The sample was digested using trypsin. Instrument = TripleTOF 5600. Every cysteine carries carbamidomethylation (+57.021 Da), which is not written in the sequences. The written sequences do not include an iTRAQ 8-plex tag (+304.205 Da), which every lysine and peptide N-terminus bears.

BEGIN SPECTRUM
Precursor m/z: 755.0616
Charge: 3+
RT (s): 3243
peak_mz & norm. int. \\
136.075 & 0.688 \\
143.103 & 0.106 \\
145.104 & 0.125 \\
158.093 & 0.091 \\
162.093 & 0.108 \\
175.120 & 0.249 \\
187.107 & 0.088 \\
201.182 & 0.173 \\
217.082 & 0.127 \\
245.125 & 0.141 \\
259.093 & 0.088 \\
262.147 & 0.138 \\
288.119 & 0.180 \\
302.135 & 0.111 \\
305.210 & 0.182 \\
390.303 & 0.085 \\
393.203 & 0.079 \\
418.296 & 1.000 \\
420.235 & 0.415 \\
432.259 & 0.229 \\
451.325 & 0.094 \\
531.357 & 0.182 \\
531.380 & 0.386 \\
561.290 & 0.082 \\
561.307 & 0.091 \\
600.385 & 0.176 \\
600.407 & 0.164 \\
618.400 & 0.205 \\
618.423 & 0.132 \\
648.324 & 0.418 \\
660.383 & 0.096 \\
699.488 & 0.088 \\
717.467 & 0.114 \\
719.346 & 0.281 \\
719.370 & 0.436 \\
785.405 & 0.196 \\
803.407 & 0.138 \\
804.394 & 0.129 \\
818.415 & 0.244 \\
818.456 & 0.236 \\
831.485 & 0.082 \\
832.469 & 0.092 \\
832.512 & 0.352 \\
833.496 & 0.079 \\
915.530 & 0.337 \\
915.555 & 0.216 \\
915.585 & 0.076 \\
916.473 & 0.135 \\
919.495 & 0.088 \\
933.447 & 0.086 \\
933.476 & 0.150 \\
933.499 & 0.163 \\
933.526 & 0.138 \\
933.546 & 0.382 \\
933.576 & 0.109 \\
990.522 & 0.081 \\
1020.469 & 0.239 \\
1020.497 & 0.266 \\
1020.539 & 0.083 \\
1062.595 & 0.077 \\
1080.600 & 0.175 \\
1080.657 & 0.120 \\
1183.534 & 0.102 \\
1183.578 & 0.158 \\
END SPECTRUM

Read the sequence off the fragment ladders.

The precursor, m/z 755.0616 with charge state 3+, has neutral mass 2262.163 Da.

From the C-terminus, the y series, with water plus one proton (19.018) as its origin:
y1 175.120: +156.102 = R
y2 262.147: +87.027 = S
y4 432.259: +170.112 = a mass that would fit A + V, or G + L/I
y5 561.307: +129.048 = E
y6 648.324: +87.017 = S
y7 719.370: +71.046 = A
y9 933.476: +214.106 = a mass that would fit D + V
y10 1020.497: +87.021 = S
y11 1183.578: +163.081 = Y
Gap from the last y ion to MH+: 1079.59 = a stretch that the mass alone does not identify

Reading the b ions from the N-terminus, with a proton (1.007) as the start:
b1 418.296: +417.289 = L/I with the terminal +304.21
b2 531.380: +113.084 = L/I
b3 618.423: +87.043 = S
b5 832.512: +214.089 = a mass that would fit D + V
b6 933.546: +101.034 = T

b 933.546 plus y 1183.578 differs from the neutral mass plus two protons by 147.05 = F

Putting the steps together: LLS[214.089 Da]TFYS[214.106 Da]ASE[170.112 Da]SR. This is not a full sequence. Each L may be isoleucine.

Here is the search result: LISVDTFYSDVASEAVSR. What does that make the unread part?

214.089 = VD (calculated 214.095)
214.106 = DV (calculated 214.095)
170.112 = AV (calculated 170.106)
Its calculated mass is 2262.169 Da, and the precursor gives 2262.163.

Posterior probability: 0.99
Annotated peaks: 136.08 [imm Y], 158.09 [y1-NH3], 175.12 [y1], 187.11 [internal SV], 217.08 [internal DT], 245.13 [y2-NH3], 262.15 [y2], 288.12 [internal ASE], 302.14 [internal SVD], 390.30 [a1], 418.30 [b1], 432.26 [y4], 531.38 [b2], 561.31 [y5], 600.41 [b3-H2O], 618.42 [b3], 648.32 [y6], 717.47 [b4], 719.37 [y7], 832.51 [b5], 915.56 [b6-H2O], 933.48 [y9], 933.55 [b6], 1020.50 [y10], 1062.60 [b7-H2O], 1183.58 [y11]